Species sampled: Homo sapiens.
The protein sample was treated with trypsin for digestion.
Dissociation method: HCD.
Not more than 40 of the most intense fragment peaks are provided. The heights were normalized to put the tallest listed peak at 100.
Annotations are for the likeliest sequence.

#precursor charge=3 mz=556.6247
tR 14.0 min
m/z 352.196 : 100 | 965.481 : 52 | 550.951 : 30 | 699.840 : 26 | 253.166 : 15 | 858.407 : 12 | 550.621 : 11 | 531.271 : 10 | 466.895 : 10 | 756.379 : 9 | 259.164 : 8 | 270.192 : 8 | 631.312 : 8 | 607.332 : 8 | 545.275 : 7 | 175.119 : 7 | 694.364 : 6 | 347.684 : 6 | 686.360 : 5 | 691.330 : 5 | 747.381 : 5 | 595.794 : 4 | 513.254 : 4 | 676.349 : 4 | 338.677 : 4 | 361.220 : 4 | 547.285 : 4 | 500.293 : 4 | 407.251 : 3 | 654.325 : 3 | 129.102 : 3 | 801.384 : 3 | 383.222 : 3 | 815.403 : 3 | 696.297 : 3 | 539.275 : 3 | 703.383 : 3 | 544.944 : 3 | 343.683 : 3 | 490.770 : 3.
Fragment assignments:
175.12: y1
361.22: y3
259.16: y4 2+
703.38: y6
352.20: y6 2+
531.27: y10 2+
595.79: y11 2+
631.31: y12 2+
699.84: y13 2+
466.90: y13 3+
270.19: b2
407.25: b3
607.33: b5
694.36: b6
347.68: b6 2+
965.48: b9
654.33: b12 2+
747.38: b14 2+
500.29: y4-NH3
686.36: y6-NH3
343.68: y6-NH3 2+
801.38: y7-NH3
858.41: y8-NH3
691.33: y13-NH3 2+
253.17: b2-NH3
676.35: b6-H2O
338.68: b6-H2O 2+
550.62: precursor-H2O 3+
550.95: precursor-NH3 3+
Best match: LRHAESVGDGERVSR (prob. 0.99)
Chemical formula: C67H114N26O24
Error: +1.4 ppm
Cleavages seen: 9 of 14
Source protein: Alpha-2-macroglobulin receptor-associated protein (LRPAP1, P30533)
Location: 305-319
Neutral mass: 1666.852 Da
Order not shown by the fragments: L1-R2, V7-D9, G10-E11, V13-S14